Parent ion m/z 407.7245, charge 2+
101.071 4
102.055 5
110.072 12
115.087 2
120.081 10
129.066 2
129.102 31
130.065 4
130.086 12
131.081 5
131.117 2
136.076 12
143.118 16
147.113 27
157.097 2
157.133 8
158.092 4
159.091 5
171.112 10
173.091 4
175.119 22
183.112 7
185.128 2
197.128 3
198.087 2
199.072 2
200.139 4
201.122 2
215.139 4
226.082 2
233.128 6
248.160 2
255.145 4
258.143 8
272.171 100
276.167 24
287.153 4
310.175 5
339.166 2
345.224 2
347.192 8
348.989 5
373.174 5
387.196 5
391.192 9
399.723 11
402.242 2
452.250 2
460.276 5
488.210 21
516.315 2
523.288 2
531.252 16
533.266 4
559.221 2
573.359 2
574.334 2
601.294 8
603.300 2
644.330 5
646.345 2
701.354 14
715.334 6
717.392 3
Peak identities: 175.119 = y1; 272.171 = y2; 387.196 = y3; 531.252 = y5; 644.330 = y6; 701.354 = y7; 171.112 = b2; 158.092 = y1-NH3; 255.145 = y2-NH3; 143.118 = a2; 258.143 = int. IGS; 373.174 = int. IGSD
Proposed peptide: LGIGSDPR
Match confidence: 99%
Mods: none
Molecular formula: C34H59N11O12
Monoisotopic mass: 813.4345 Da
Matched intensity: 40%
Cleavages seen: 6 of 7
Neutral mass: 813.434 Da
Stretches of unproven order: G4-S5

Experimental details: The digesting enzyme was trypsin. The measurements used Q Exactive HF as the mass spectrometer and HCD for fragmentation.